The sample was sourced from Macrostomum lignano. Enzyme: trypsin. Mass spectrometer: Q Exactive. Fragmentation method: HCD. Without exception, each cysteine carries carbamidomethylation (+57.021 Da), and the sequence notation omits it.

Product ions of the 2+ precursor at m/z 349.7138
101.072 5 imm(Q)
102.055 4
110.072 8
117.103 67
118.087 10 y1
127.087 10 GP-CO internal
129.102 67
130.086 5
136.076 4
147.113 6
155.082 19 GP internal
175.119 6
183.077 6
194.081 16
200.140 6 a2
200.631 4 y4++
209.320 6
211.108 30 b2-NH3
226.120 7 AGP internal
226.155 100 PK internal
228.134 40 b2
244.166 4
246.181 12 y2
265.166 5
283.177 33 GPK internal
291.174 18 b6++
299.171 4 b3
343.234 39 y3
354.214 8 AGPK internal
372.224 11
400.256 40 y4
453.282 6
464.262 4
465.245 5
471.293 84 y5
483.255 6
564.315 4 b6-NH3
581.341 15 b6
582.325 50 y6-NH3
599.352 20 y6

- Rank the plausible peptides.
  1. VQAGPKV (99%)

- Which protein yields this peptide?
  EF-hand domain-containing protein (BOX15_Mlig029894g3, A0A267GMP6), residues 198 to 204 (other genes whose proteins hold it: 5).